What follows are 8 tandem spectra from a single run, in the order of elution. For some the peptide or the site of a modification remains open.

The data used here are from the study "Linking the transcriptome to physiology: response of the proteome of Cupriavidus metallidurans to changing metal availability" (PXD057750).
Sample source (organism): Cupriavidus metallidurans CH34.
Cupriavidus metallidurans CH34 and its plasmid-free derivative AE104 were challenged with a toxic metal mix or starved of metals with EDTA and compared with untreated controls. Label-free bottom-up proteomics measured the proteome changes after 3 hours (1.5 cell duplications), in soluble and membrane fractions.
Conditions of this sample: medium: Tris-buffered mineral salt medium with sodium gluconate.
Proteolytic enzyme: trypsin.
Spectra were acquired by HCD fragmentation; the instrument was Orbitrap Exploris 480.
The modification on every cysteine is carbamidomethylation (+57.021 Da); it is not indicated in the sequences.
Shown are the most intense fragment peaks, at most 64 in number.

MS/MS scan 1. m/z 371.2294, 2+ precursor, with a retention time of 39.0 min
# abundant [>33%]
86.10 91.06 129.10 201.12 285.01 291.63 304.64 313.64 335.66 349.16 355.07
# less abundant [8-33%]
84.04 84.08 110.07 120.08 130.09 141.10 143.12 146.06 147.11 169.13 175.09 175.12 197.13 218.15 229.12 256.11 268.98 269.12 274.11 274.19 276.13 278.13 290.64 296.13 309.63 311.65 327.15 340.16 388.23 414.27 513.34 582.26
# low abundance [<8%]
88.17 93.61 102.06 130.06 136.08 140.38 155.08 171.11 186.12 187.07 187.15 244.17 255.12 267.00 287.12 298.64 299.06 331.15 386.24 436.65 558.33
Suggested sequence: DIVPVAK (0.60)
Peak annotations: 147.11 -> y1, 218.15 -> y2, 414.27 -> y4, 513.34 -> y5, 229.12 -> b2, 129.10 -> y1-H2O, 130.09 -> y1-NH3, 201.12 -> a2, 84.08 -> immonium K-NH3, 86.10 -> immonium L/I

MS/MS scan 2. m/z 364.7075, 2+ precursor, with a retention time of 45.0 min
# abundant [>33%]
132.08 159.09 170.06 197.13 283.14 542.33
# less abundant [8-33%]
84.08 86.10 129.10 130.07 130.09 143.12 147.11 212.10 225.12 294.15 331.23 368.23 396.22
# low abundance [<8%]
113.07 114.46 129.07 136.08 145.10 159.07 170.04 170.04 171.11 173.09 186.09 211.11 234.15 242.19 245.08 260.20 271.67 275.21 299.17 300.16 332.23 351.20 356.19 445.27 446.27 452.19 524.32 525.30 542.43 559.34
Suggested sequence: no confident match

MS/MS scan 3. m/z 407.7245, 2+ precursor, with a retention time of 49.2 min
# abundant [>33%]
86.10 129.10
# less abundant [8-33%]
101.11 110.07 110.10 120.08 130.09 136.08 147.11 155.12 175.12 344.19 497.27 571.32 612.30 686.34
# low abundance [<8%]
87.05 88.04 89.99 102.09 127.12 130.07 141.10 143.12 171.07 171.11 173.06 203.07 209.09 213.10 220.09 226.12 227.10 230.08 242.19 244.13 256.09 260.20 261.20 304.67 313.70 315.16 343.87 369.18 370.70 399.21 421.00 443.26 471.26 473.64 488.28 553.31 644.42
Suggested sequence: unknown

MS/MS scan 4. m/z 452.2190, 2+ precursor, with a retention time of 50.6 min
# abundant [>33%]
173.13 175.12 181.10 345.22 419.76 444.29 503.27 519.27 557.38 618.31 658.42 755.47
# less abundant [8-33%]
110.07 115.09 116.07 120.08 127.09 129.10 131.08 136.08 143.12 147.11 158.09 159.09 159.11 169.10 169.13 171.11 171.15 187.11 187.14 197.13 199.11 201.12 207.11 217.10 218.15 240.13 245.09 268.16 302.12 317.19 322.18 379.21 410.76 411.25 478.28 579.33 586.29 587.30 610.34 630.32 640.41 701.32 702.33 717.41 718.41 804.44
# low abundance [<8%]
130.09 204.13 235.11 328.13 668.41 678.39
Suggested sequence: DGIDWAAR (0.80)
Peak annotations: 175.12 -> y1, 317.19 -> y3, 503.27 -> y4, 618.31 -> y5, 158.09 -> y1-NH3, 159.09 -> immonium W
Likely co-fragmented peptide: M(ox)PTIVGIR/2 at m/z 451.76, with 245.09 -> b2, 345.22 -> y3, 444.29 -> y4, 557.38 -> y5, 658.42 -> y6, 755.47 -> y7

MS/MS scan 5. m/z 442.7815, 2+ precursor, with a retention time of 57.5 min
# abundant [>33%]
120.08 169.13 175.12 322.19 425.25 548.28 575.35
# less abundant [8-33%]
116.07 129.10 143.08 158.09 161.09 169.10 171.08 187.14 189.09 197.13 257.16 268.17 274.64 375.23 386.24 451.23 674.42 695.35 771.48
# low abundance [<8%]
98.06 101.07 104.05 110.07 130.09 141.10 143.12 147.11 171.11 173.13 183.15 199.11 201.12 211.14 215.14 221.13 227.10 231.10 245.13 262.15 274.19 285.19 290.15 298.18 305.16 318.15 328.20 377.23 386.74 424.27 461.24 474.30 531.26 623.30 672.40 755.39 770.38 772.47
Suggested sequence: IPVTVLSR (0.98)
Backbone bonds with an ion: 7 of 7
Protein: DNA polymerase III subunit gamma/tau (dnaX, Q1LLG8)
Peak annotations: 175.12 -> y1, 262.15 -> y2, 375.23 -> y3, 474.30 -> y4, 575.35 -> y5, 674.42 -> y6, 771.48 -> y7, 386.24 -> y7²⁺, 211.14 -> b2, 158.09 -> y1-NH3, 245.13 -> y2-NH3, 377.23 -> y7-H2O²⁺, 183.15 -> a2, 298.18 -> internal PVT

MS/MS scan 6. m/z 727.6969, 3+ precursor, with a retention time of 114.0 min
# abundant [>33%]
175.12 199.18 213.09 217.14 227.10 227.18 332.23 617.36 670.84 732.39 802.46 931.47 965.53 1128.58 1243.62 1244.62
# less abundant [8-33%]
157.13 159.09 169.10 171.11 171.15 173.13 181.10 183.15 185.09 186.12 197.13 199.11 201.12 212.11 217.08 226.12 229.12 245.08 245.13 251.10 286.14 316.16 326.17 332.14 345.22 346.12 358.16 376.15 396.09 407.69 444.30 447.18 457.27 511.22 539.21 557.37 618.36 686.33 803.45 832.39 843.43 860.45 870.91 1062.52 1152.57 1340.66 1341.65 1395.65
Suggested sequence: unknown

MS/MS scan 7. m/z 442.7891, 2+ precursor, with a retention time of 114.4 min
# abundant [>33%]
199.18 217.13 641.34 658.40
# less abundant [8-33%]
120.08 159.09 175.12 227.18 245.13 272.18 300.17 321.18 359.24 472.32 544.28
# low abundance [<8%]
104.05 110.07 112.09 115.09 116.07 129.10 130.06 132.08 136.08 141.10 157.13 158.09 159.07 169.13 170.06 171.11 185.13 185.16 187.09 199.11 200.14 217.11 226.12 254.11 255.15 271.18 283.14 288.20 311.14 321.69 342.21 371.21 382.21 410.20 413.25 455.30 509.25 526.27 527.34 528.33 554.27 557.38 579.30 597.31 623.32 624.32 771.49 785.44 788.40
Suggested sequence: LIWLALR (0.95)
Backbone bonds with an ion: 6 of 6
Protein: Mutator family transposase (tnpA, Q1LL29)
Peak annotations: 175.12 -> y1, 288.20 -> y2, 359.24 -> y3, 472.32 -> y4, 658.40 -> y5, 771.49 -> y6, 227.18 -> b2, 413.25 -> b3, 158.09 -> y1-NH3, 271.18 -> y2-NH3, 342.21 -> y3-NH3, 455.30 -> y4-NH3, 199.18 -> a2, 157.13 -> internal LA-CO, 185.13 -> internal LA, 272.18 -> internal IW-CO, 300.17 -> internal IW, 371.21 -> internal WLA, 112.09 -> immonium R-NH3, 159.09 -> immonium W

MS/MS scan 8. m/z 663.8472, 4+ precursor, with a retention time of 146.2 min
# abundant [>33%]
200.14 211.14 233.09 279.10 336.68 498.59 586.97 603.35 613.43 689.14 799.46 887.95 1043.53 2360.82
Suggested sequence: YDNIFLIHTLEHLDEPVEVLSR (0.60)
Peak annotations: 603.35 -> y5, 799.46 -> y7, 1043.53 -> y9, 279.10 -> b2